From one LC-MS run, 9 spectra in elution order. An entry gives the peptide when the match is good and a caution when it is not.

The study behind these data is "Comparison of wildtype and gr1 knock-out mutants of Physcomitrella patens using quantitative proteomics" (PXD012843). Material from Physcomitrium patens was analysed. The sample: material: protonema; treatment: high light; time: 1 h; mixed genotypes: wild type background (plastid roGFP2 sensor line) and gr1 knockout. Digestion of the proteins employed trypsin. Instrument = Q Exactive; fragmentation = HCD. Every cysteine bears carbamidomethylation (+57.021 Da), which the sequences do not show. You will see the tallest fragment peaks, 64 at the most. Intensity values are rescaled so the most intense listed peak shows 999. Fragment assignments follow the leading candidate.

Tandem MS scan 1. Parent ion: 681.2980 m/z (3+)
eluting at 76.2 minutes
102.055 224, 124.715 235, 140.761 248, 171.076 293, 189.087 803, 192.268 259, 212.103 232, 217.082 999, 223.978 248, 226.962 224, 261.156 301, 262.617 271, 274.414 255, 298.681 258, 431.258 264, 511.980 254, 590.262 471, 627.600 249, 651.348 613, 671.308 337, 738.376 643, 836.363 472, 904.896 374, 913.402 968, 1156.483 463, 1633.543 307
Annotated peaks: 261.156 (y3 +GGK) | 431.258 (y5 +GL) | 651.348 (y7 +GY) | 738.376 (y8 +S) | 1156.483 (y12) | 671.308 (y14 2+ +GK) | 836.363 (y17 2+ +NSE) | 590.262 (y18 3+ +P) | 913.402 (y19 2+ +G) | 217.082 (b2 +SE) | 904.896 (y19-NH3 2+) | 189.087 (a2) | 212.103 (PN internal) | 102.055 (imm. E)
Plausible peptides:
#1 SEGPNSEGKGDDMSGYGLGGK | 90%
Modified residues: none; Precursor mass error: +1.3 ppm; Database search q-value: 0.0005; Protein: LHC-related protein (LOC112288898, A0A7I4A6J8); Neutral mass: 2040.872 Da

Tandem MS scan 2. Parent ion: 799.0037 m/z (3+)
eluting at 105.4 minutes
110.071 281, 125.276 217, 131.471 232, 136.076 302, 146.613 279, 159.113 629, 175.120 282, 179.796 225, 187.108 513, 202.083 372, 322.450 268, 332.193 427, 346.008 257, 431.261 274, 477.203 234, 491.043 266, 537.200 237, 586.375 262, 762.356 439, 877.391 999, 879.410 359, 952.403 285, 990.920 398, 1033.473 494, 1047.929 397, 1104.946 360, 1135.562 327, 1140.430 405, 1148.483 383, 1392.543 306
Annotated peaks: 332.193 (y3 +NAK) | 431.261 (y4 +V) | 762.356 (y7 +DSE) | 877.391 (y8 +D) | 1033.473 (y10 +GV) | 1047.929 (y19 2+) | 1104.946 (y20 2+ +N) | 1148.483 (y21 2+ +S) | 187.108 (b2 +VS) | 159.113 (a2) | 202.083 (SN internal) | 110.071 (imm. H) | 136.076 (imm. Y)
Plausible peptides:
#1 VSNN[+0.9840]GYMHVDEDGVDDSEVNAK | 50%
Neutral mass: 2393.989 Da

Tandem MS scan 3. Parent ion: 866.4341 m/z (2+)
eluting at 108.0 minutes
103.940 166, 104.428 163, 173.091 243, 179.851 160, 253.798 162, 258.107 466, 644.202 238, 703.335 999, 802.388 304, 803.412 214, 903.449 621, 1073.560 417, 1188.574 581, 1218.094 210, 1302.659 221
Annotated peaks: 703.335 (y8) | 903.449 (y10 +TV) | 1073.560 (y12 +GL) | 1188.574 (y13 +D) | 173.091 (b2 +TA) | 258.107 (EQ internal)
Plausible peptides:
#1 TAEQLDGLTVGGENAGAK at M+1 | 90%
Modified residues: none; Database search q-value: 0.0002; Protein: Translation machinery-associated protein 22 (LOC112289730, A9SEK1); Neutral mass: 1730.854 Da (M+1 peak)

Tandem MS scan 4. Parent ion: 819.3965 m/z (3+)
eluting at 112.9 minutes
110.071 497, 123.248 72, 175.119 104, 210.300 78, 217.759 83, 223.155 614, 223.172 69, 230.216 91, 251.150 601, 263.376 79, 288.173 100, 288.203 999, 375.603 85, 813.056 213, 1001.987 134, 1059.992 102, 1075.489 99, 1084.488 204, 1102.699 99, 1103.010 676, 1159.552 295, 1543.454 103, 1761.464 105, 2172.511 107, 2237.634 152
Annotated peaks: 175.119 (y1 +R) | 288.203 (y2 +L) | 1001.987 (y17 2+) | 1103.010 (y19 2+ +SD) | 1159.552 (y20 2+ +L) | 251.150 (b2 +HL) | 1084.488 (b19 2+) | 1075.489 (b19-H2O 2+) | 223.155 (a2) | 813.056 (prec-H2O 3+) | 110.071 (imm. H)
Plausible peptides:
#1 HLSDVNSQLEGERDTEELDLR at M+1 | 90%
Modified residues: none; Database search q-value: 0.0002; Protein: Uncharacterized protein (LOC112293626, A0A2K1J972); Neutral mass: 2455.168 Da (M+1 peak)

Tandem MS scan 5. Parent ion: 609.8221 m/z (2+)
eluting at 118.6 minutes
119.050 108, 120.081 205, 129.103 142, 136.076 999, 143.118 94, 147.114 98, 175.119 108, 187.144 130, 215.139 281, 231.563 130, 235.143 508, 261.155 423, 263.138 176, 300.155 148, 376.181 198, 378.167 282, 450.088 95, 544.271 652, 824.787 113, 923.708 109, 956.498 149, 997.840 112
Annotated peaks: 147.114 (y1 +K) | 261.155 (y2 +N) | 376.181 (y3 +N[+0.9840]) | 544.271 (y5 +PA) | 956.498 (y9) | 263.138 (b2 +YV) | 378.167 (b3 +D) | 129.103 (y1-H2O) | 235.143 (a2) | 300.155 (DIA internal) | 136.076 (imm. Y)
Plausible peptides:
#1 YVDIAIPAN[+0.9840]NK | 95%
#2 YVDIAIPANN[+0.9840]K | 5%
Modified residues: deamidation on N9; Precursor mass error: +0.4 ppm; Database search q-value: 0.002; Neutral mass: 1217.630 Da

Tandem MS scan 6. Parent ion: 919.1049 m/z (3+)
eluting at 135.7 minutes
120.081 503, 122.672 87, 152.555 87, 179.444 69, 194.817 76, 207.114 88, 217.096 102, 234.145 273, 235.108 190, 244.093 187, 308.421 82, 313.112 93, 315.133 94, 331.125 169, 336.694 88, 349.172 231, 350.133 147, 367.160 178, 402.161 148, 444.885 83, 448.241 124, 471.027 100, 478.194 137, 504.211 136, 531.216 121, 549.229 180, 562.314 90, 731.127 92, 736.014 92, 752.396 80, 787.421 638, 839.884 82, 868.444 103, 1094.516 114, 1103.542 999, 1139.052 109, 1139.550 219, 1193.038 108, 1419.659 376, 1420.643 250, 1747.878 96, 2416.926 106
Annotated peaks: 234.145 (y2 +SK) | 349.172 (y3 +D) | 448.241 (y4 +V) | 787.421 (y7 +PEL) | 1103.542 (y20 2+) | 1139.052 (y21 2+ +A) | 235.108 (b2 +FS) | 350.133 (b3 +D) | 478.194 (b4 +Q) | 549.229 (b5 +A) | 217.096 (b2-H2O) | 531.216 (b5-H2O) | 207.114 (a2) | 244.093 (DQ internal) | 313.112 (SDQ-H2O internal) | 315.133 (DQA internal) | 331.125 (SDQ internal) | 402.161 (SDQA internal) | 120.081 (imm. F) | 1139.550 (y21 2+ M+1)
Plausible peptides:
#1 FSDQAPSASEPTRPYFADPELVDSK at M+1 | 90%
Modified residues: none; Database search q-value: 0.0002; Protein: Protein TIC 40, chloroplastic (LOC112278149, A0A7I4CTB4); Neutral mass: 2754.293 Da (M+1 peak)

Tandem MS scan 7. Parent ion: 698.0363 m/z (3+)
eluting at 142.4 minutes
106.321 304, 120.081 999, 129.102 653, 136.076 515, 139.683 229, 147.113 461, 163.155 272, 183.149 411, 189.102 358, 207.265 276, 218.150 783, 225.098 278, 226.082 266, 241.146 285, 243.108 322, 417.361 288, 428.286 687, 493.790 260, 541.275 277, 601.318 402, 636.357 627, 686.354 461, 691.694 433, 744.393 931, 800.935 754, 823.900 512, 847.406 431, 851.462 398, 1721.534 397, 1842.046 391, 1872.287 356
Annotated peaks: 147.113 (y1 +K) | 218.150 (y2 +A) | 428.286 (y4 +PI) | 636.357 (y11 2+) | 744.393 (y13 2+ +TD) | 800.935 (y14 2+ +L) | 851.462 (y15 2+ +T) | 243.108 (b2 +QN) | 129.102 (y1-H2O) | 225.098 (b2-H2O) | 226.082 (b2-NH3) | 823.900 (b14-NH3 2+) | 691.694 (prec-H2O 3+) | 120.081 (imm. F)
Plausible peptides:
#1 QNFTLTDDRFPLSQPIAK at M+1 | 90%
Modified residues: none; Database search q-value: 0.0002; Protein: Aldehyde oxidase (LOC112282929, A0A2K1KK97); Neutral mass: 2091.087 Da (M+1 peak)

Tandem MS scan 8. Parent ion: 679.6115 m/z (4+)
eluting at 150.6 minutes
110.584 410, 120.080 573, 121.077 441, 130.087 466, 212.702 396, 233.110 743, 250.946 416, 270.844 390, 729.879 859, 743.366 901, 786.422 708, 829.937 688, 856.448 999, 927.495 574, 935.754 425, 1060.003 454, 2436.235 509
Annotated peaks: 729.879 (y12 2+) | 786.422 (y13 2+ +L) | 829.937 (y14 2+ +S) | 743.366 (b6) | 856.448 (b7 +L) | 927.495 (b8 +A)
Plausible peptides:
#1 NRIETELAQSLANLEEQKQETLR at M+2 | 90%
Modified residues: none; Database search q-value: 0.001; Protein: ATP synthase subunit b', chloroplastic (LOC112283476, A0A2K1KGT6); Neutral mass: 2714.417 Da (M+2 peak)

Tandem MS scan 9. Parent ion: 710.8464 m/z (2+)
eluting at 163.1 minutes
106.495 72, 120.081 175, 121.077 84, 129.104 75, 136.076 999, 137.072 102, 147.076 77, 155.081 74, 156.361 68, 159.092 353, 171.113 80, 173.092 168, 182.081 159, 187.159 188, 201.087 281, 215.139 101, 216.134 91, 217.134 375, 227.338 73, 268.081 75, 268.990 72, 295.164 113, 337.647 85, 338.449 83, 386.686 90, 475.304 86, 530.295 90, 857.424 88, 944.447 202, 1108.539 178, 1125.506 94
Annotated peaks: 182.081 (y1 +Y) | 295.164 (y2 +L) | 201.087 (b2 +EA) | 1125.506 (b10) | 173.092 (a2) | 120.081 (imm. F) | 136.076 (imm. Y)
Plausible peptides:
#1 EAFAKFNSTELY at M+1 | 60%
Neutral mass: 1419.678 Da (M+1 peak)